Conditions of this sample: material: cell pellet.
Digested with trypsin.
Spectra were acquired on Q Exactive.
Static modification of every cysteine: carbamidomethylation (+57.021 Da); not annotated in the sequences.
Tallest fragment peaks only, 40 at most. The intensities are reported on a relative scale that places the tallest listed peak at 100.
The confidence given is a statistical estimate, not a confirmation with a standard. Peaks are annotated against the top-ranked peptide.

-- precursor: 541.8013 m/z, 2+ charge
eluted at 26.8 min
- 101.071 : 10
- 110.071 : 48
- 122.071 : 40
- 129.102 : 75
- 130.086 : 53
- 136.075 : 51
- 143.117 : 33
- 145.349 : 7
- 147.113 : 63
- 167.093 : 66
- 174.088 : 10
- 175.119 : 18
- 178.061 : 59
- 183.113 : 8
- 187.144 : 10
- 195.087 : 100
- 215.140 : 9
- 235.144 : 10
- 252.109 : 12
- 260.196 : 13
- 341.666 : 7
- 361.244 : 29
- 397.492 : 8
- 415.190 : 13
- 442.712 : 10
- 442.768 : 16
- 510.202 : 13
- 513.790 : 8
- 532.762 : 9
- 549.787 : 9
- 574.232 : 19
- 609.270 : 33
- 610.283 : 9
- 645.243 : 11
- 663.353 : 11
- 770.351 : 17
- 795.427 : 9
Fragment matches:
110.071 → imm(H)
129.102 → y1-H2O
130.086 → y1-NH3
147.113 → y1
167.093 → a2
187.144 → int IT-CO
195.087 → b2
215.140 → int IT
252.109 → b3
260.196 → y2
361.244 → y3
510.202 → b6
609.270 → b7
Top hit: GHGGSNVITIK (very strong)
Theoretical neutral mass: 1081.5880 Da; Precursor mass error: +0.0 ppm; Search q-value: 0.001; Protein: Bacterial repeat domain-containing protein (HMPREF9195_01529, A0AA87TEI9); Location: 43-53; Precursor neutral mass: 1081.588 Da